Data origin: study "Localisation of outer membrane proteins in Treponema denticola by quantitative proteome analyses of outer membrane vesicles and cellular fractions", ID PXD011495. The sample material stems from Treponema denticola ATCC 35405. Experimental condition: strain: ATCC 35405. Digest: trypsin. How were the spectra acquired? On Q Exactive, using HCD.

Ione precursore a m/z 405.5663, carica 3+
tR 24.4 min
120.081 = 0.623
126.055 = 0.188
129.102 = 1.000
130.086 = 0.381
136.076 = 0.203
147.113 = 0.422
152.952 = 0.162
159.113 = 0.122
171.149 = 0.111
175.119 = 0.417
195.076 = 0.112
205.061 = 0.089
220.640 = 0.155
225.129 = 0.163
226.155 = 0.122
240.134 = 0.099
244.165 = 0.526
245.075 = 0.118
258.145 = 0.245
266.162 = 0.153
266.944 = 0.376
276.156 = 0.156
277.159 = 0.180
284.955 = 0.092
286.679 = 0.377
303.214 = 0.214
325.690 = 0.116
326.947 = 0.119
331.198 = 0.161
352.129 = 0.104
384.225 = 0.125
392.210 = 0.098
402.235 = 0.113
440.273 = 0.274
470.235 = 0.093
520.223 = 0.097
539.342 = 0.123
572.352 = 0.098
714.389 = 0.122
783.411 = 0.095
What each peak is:
y1 +K	147.113
y2 +P	244.165
y3 +S	331.198
y4 +A	402.235
b6	714.389
y1-H2O	129.102
y1-NH3	130.086
y2-H2O	226.155
y4-H2O	384.225
b4-NH3	470.235
int VAS-H2O	240.134
int VAS	258.145
Candidate: KRDSINVASPK [99%]
PTMs: none | Elemental formula: C51H91N17O17 | Calculated mass: 1213.6779 Da | Precursor mass error: -0.7 ppm | Share of listed intensity explained: 40% | Bonds covered: 5 of 10 | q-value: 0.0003 | Protein: Cobalt chelatase (cbiK, Q73JB9) | Location: 53-63 | Stretches of unproven order: K1-N6